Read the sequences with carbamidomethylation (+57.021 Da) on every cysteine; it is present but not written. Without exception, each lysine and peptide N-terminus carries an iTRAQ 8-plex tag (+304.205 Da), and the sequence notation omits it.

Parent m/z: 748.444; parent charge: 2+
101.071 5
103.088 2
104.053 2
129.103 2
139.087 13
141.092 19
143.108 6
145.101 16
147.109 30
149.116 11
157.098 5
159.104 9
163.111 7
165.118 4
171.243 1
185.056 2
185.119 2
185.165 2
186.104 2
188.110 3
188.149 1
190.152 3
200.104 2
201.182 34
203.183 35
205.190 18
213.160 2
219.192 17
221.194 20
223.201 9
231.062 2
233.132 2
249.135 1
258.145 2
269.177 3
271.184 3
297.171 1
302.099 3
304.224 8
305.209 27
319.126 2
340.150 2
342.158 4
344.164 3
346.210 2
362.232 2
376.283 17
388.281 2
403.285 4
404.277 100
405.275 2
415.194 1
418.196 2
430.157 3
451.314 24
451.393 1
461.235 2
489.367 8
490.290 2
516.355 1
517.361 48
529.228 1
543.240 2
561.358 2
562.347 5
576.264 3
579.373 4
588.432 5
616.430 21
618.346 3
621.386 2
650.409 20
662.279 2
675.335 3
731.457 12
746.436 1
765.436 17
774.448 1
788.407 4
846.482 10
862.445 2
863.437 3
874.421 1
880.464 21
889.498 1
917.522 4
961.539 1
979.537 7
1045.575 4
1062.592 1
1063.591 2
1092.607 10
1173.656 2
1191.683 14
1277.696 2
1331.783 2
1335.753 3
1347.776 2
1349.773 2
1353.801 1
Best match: VLVN[Deamidated]DAQK
Confidence: 0.99
PTMs: deamidation on N4 | Formula: C52[13C]14H114N16[15N]2O20 | Matched intensity: 50% | Precursor neutral mass: 1494.873 Da | Residues the ladder does not order: none
Annotated peaks:
101.07 imm(Q)
185.17 internal LV-CO
213.16 internal LV
231.06 internal N[Deamidated]D
302.10 internal N[Deamidated]DA
305.21 whole tag
376.28 a1
404.28 b1
430.16 internal N[Deamidated]DAQ
451.31 y1
489.37 a2
517.36 b2
562.35 y2-NH3
579.37 y2
588.43 a3
616.43 b3
650.41 y3
731.46 b4
765.44 y4
846.48 b5
862.45 y5-H2O
863.44 y5-NH3
880.46 y5
917.52 b6
979.54 y6
1045.58 b7
1092.61 y7

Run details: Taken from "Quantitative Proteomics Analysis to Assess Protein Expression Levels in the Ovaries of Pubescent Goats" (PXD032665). Organism(s): Capra hircus. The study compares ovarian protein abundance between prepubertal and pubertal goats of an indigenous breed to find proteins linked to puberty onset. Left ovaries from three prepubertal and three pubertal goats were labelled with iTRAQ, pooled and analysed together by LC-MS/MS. Conditions of this sample: strain: Anhui white goat; material: ovary; itraq mix: prepubertal and pubertal ovaries. Cleavage enzyme: trypsin. Measurements were performed with Q Exactive HF as the instrument.